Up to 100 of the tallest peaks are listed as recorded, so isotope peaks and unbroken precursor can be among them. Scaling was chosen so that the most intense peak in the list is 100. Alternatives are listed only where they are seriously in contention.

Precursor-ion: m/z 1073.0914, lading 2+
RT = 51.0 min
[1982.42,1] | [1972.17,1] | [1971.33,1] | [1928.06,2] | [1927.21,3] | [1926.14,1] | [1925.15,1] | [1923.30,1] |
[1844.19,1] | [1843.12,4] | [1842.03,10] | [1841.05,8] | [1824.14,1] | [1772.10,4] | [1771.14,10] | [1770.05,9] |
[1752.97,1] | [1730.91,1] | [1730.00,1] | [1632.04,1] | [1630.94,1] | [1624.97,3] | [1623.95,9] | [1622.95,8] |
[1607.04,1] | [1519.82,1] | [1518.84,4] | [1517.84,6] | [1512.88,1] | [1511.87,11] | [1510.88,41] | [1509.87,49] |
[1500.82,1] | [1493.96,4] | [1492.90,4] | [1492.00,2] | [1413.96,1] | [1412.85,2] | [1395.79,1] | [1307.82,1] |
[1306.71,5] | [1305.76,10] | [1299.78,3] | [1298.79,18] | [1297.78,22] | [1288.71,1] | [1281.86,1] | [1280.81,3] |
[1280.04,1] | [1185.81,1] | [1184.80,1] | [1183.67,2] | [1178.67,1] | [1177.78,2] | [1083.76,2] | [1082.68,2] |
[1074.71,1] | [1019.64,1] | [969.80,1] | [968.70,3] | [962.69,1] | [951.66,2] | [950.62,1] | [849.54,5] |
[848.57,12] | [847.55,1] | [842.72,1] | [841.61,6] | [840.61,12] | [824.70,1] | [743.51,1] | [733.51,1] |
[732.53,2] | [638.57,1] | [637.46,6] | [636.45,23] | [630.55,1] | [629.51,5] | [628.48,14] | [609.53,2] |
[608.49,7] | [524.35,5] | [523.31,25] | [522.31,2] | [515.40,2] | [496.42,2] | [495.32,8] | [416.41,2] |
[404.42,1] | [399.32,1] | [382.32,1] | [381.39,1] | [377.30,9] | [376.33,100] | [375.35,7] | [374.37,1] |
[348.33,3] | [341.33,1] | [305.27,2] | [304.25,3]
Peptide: (itraq8)-AFLPDNTNQPDIVQLR
Estimated probability: 90%
Alternative assignments: none found
Modifications: an iTRAQ 8-plex tag on the N-terminus
Elemental formula: C88[13C]7H153N26[15N]O29
Precursor mass error: +7.0 ppm
Share of listed intensity explained: 83%
Bond coverage: 11 of 15
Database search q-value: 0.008
Observed mass: 2144.168 Da
Termini: one end was not made by the enzyme
Order taken from the database: T7-N8, P10-D11, Q14-R16
Identified fragments:
416.41 y3+
628.48 y5+
840.61 y7+
968.70 y8+
1183.67 y10+
1297.78 y11+
1412.85 y12+
1509.87 y13+
1622.95 y14+
1770.05 y15+
376.33 b1+
523.31 b2+
636.45 b3+
848.57 b5+
1305.76 b9+
1517.84 b11+
1630.94 b12+
1730.00 b13+
951.66 y8-NH3+
1280.81 y11-NH3+
1492.90 y13-NH3+
1841.05 b14-NH3+
348.33 a1+
495.32 a2+
608.49 a3+
377.30 b1+ M+1
524.35 b2+ M+1
629.51 y5+ M+1
637.46 b3+ M+1
841.61 y7+ M+1
849.54 b5+ M+1
969.80 y8+ M+1
1184.80 y10+ M+1
1281.86 y11-NH3+ M+1
1298.79 y11+ M+1
1306.71 b9+ M+1
1413.96 y12+ M+1
1493.96 y13-NH3+ M+1
1510.88 y13+ M+1
1518.84 b11+ M+1
1623.95 y14+ M+1
1730.91 b13+ M+1
1771.14 y15+ M+1
1842.03 b14-NH3+ M+1

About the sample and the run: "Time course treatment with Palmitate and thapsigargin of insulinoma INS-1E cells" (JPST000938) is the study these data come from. The analysed material came from Rattus rattus. The sample: material: INS-1E insulinoma cells; strain: INS-1E. The digestion used trypsin. Instrument: LTQ Orbitrap Velos, CID. Low-resolution MS/MS; allow 0.5 m/z on fragment masses.